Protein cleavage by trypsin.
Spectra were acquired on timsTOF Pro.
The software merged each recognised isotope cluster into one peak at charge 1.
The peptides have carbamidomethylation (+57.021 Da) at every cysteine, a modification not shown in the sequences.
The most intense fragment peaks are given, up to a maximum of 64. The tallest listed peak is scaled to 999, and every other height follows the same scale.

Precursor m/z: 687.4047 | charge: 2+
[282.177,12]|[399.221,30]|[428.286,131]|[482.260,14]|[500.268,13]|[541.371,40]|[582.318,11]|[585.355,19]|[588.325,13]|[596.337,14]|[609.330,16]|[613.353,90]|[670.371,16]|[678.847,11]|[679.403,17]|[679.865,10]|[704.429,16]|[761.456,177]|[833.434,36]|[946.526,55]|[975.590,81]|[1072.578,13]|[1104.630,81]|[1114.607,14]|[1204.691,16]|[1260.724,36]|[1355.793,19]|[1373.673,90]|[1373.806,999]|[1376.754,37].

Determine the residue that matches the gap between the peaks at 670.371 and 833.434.
That is a gap of 163.063, so it matches tyrosine (Y) (residue mass 163.063).

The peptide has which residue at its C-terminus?
Lysine, i.e. K.

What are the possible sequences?
1) LGVEK(hib)GYIPALK | 90%

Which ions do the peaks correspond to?
- 428.286: y4
- 541.371: y5
- 704.429: y6
- 761.456: y7
- 975.590: y8
- 1104.630: y9
- 1260.724: y11
- 399.221: b4
- 613.353: b5
- 670.371: b6
- 833.434: b7
- 946.526: b8
- 1114.607: b10
- 596.337: b5-NH3
- 1373.806: prec
- 500.268: internal GVEK(hib)

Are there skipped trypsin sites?
The peptide contains none.

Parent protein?
Peroxisomal membrane protein 4 (Pxmp4, Q9JJW0), residues 141 to 152.

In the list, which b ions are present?
b4, b5, b6, b7, b8 and b10.